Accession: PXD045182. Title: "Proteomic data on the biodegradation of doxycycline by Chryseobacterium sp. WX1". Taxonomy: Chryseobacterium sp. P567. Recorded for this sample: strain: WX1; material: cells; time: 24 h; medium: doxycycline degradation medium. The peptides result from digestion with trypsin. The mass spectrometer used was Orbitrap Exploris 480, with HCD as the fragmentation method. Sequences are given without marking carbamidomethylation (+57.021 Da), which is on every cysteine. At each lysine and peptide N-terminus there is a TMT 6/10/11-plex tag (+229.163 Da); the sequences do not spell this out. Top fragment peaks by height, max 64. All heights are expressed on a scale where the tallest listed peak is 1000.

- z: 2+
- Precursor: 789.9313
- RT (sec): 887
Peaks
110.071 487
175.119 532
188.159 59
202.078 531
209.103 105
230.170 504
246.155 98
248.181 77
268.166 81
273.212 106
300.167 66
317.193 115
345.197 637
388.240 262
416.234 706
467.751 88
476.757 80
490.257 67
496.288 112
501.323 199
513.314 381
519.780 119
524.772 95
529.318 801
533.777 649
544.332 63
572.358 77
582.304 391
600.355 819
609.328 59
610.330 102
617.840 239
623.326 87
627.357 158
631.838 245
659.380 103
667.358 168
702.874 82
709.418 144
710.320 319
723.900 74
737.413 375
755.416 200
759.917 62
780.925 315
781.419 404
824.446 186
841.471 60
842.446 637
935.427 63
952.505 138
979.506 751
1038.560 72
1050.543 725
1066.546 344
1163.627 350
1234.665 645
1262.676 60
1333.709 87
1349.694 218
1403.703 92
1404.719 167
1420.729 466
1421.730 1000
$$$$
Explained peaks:
mz,ion
600.355,b4+
529.318,b3+
979.506,y9+
1050.543,y10+
416.234,b2+
533.777,b8++
1234.665,y12+
345.197,b1+
842.446,y8+
175.119,y1+
230.170,cleaved tag
110.071,Imm-H
781.419,precursor-NH3++
582.304,b9++
513.314,y5+
737.413,b5+
1163.627,y11+
1066.546,b8+
780.925,precursor-H2O++
388.240,a2+
631.838,b10++
617.840,y12++
755.416,y7+
501.323,a3+
824.446,b6+
667.358,b11++
627.357,y6+
709.418,a5+
952.505,b7+
317.193,y3+
496.288,y5-NH3+
209.103,int. AH
610.330,y6-NH3+
246.155,y2+
524.772,b8-H2O++
467.751,b7-H2O++
623.326,b10-NH3++
1333.709,b11+
702.874,b12++
268.166,int. PVA
476.757,b7++
572.358,a4+
1038.560,a8+
490.257,y9++
300.167,y3-NH3+
1262.676,b10+
609.328,y12-NH3++
Peptide matches:
* DALAHSQNPVAAR 0.99
Molecular formula: C64[13C]4H112N21[15N]O21
Monoisotopic mass: 1577.8477 Da
Cleavages seen: 12 of 12
Observed mass: 1577.848 Da
Residues whose order the peaks leave open: none